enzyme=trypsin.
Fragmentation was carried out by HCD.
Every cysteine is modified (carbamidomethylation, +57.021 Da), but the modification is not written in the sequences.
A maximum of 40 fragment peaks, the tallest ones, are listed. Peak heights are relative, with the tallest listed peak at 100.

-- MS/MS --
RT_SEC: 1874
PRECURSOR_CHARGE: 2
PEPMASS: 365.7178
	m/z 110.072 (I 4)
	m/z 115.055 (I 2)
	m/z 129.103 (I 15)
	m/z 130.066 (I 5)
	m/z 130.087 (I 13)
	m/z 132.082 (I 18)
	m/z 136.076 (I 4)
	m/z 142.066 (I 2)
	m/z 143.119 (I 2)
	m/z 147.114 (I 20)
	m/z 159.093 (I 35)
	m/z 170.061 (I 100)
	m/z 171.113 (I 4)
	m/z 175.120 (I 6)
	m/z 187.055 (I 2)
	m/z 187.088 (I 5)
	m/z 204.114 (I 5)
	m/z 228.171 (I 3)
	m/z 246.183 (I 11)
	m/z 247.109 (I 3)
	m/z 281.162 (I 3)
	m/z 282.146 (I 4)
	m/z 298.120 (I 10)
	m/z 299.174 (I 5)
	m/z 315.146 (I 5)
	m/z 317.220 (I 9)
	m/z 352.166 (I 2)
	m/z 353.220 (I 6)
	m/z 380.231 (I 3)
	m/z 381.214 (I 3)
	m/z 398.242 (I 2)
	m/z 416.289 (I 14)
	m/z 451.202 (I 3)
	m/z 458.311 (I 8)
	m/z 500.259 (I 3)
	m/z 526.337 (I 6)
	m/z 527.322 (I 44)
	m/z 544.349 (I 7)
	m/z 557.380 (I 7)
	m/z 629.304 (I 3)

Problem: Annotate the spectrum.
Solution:
y1-H2O	129.103
y1-NH3	130.087
int VA-CO	143.119
y1	147.114
imm. W	159.093
int VA	171.113
y2-H2O	228.171
y2	246.183
b2-NH3	298.120
int QVA	299.174
b2	315.146
y3	317.220
int QVAV	398.242
y4	416.289
y5-NH3	527.322
y5	544.349

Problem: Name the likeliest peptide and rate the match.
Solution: {"WQVAVK": "99%"}

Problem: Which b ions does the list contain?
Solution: b2.

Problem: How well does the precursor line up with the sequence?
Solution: With a calculated m/z of 365.7160, the error comes to +5.0 ppm.

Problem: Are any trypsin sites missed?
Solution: Zero missed sites.